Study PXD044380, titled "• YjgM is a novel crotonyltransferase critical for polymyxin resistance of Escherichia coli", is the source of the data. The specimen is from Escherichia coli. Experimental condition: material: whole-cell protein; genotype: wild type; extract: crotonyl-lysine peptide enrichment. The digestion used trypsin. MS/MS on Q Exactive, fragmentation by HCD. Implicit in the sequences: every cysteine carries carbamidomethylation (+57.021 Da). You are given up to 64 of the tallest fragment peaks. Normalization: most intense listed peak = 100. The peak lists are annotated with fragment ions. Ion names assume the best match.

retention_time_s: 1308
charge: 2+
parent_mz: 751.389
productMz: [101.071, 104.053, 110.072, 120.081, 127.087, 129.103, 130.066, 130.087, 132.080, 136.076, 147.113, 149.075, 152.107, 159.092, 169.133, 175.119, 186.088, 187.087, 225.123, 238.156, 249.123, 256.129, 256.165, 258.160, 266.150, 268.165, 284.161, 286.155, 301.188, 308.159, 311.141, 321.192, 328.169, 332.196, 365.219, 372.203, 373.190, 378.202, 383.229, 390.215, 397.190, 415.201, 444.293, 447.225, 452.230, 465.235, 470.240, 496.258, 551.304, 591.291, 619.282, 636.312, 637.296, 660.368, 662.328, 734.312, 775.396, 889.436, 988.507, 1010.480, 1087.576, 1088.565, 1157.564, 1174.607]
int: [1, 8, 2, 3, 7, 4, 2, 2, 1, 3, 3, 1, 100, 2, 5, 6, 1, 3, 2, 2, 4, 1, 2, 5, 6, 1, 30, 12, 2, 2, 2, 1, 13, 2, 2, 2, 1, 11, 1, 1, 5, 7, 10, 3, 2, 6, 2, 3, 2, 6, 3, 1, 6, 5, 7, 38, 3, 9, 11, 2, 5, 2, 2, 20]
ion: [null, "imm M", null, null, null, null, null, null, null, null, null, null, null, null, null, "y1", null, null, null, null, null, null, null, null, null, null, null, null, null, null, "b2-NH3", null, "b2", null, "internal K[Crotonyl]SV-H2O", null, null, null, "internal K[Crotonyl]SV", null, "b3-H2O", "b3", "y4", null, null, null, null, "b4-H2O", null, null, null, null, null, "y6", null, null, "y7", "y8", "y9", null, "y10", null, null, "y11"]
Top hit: MK[Crotonyl]SVVNDTDGIVR
Reliability: 99%
Modifications: crotonylation on K2 | Calculated monoisotopic mass: 1500.7606 Da | Bond coverage: 8 of 12 | Organism: Escherichia coli | Order taken from the database: M1-K2, T8-D9, G10-V12